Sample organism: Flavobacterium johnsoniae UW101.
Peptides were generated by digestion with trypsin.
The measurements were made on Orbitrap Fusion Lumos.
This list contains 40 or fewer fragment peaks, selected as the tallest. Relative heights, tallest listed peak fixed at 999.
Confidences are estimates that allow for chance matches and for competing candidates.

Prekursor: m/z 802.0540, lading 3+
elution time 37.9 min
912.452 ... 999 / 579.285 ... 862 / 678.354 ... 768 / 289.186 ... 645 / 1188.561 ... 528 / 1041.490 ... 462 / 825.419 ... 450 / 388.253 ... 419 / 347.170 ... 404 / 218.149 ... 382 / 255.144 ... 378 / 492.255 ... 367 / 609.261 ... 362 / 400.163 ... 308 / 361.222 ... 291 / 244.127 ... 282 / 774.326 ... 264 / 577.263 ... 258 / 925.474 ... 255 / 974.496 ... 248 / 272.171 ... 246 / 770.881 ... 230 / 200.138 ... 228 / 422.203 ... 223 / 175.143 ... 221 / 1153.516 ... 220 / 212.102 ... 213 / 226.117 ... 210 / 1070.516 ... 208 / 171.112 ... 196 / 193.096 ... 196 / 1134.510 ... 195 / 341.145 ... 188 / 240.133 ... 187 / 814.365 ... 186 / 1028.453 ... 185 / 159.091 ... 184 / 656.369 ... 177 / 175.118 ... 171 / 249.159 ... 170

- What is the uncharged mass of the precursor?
  2403.140 Da, calculated as (m/z − 1.00728) × 3.

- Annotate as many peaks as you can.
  {"175.118": "y1", "226.117": "int(VSG-H2O)", "244.127": "int(VSG)", "255.144": "y2-NH3", "272.171": "y2", "492.255": "y4", "579.285": "y5", "678.354": "y6", "825.419": "y7", "912.452": "y8", "925.474": "b8", "1041.490": "y9", "1070.516": "b9-H2O", "1188.561": "y10"}

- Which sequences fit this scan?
  * TKQYYLAGYQFESFVSGYPR	0.99

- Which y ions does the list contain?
  y1, y2, y4, y5, y6, y7, y8, y9 and y10.

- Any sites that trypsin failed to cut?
  The peptide has 1, after K2.

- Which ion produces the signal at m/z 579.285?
  The peak at m/z 579.285 is y5: the last 5 residues (SGYPR), charge 1+.

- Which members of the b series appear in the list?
  b8.